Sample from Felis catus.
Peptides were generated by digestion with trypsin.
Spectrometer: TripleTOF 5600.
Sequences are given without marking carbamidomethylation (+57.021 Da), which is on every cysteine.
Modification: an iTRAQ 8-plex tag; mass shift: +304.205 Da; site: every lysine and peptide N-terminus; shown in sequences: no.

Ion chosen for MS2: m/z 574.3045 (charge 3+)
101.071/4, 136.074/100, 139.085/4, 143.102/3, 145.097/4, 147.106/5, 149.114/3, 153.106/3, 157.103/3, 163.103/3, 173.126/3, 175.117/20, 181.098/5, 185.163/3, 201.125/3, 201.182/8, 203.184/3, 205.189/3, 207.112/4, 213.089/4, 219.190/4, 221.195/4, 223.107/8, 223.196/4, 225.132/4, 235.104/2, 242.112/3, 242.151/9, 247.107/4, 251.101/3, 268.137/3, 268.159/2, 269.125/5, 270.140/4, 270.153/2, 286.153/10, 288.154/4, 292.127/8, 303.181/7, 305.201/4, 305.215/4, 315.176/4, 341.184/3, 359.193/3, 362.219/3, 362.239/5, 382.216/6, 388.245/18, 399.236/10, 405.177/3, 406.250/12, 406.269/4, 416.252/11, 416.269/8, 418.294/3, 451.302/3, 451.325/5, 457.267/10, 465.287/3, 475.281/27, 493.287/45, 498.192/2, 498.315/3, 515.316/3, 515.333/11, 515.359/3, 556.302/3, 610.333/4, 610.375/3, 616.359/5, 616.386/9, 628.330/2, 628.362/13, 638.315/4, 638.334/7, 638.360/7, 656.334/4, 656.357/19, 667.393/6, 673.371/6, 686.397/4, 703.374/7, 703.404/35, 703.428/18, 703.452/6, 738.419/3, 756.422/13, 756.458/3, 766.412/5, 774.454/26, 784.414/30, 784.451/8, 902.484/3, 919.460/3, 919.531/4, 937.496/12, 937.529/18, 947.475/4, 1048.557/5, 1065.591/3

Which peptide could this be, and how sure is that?
TSYQYASTVLQR (prob. 99%)

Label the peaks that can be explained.
m/z 175.117: y1+
m/z 303.181: y2+
m/z 416.269: y3+
m/z 515.333: y4+
m/z 616.386: y5+
m/z 703.404: y6+
m/z 774.454: y7+
m/z 937.496: y8+
m/z 493.287: b2+
m/z 656.357: b3+
m/z 784.414: b4+
m/z 947.475: b5+
m/z 286.153: y2-NH3+
m/z 399.236: y3-NH3+
m/z 756.422: y7-H2O+
m/z 1048.557: y9-NH3+
m/z 475.281: b2-H2O+
m/z 638.334: b3-H2O+
m/z 766.412: b4-H2O+
m/z 628.362: a3+
m/z 201.125: internal-TV
m/z 223.107: internal-SY-CO
m/z 242.151: internal-LQ
m/z 251.101: internal-SY
m/z 288.154: internal-STV
m/z 292.127: internal-YQ
m/z 359.193: internal-ASTV
m/z 101.071: imm(Q)
m/z 136.074: imm(Y)
m/z 305.215: intact tag

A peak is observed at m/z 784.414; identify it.
m/z: 784.414 | Ion: b4+ | Description: the first 4 residues (TSYQ), charge 1+

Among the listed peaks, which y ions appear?
y1, y2, y3, y4, y5, y6, y7 and y8.

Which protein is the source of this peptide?
IF rod domain-containing protein (SYNM, A0ABI7WH75), residues 340 to 351.